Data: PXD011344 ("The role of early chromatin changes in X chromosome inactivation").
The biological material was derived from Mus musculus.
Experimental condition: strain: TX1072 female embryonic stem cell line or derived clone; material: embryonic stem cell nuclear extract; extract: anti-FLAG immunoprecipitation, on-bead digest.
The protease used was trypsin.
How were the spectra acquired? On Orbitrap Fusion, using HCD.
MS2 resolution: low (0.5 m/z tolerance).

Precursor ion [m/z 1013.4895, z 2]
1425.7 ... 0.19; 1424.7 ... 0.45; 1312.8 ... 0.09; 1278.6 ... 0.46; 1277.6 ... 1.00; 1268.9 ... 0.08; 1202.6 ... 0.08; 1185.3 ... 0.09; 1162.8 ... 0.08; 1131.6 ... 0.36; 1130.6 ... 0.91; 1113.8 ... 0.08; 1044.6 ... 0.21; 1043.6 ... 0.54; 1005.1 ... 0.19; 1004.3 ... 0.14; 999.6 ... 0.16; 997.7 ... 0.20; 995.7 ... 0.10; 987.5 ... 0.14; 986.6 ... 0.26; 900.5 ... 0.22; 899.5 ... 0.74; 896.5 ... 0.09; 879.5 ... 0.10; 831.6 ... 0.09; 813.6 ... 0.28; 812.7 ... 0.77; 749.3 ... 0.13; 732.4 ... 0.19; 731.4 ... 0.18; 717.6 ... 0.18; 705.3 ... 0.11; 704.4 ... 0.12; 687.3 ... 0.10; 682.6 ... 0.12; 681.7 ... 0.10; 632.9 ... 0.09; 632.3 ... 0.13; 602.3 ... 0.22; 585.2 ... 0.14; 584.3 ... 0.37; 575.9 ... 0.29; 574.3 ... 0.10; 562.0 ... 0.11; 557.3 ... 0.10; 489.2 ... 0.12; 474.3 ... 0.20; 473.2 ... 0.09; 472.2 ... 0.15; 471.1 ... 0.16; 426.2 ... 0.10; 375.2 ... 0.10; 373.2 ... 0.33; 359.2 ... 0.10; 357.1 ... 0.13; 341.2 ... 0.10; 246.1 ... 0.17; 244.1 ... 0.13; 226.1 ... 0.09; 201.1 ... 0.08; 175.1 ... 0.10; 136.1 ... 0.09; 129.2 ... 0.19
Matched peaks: 175.1 = y1+, 373.2 = y3+, 474.3 = y4+, 731.4 = y7+, 899.5 = y9+, 986.6 = y10+, 1043.6 = y11+, 1130.6 = y12+, 1277.6 = y13+, 1424.7 = y14+, 244.1 = b2+, 375.2 = b3+, 489.2 = b4+, 602.3 = b5+, 749.3 = b6+, 896.5 = b7+, 1113.8 = y12-NH3+, 226.1 = b2-H2O+, 357.1 = b3-H2O+, 471.1 = b4-H2O+, 584.3 = b5-H2O+, 732.4 = b6-NH3+, 879.5 = b7-NH3+, 574.3 = a5+, 900.5 = y9+ M+1, 987.5 = y10+ M+1, 1044.6 = y11+ M+1, 1131.6 = y12+ M+1, 1278.6 = y13+ M+1, 1425.7 = y14+ M+1
Possible peptides:
* ENMNLFFSGSPAGTVTPTR | 99%
Modifications: none
Chemical formula: C88H136N24O29S
Monoisotopic mass: 2024.9626 Da
Precursor error: +0.9 ppm
Matched intensity: 62%
Cleavages seen: 13 of 18
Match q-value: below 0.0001
Measured neutral mass: 2024.964 Da
Order not shown by the fragments: E1-N2, P11-A12, G13-V15, P17-T18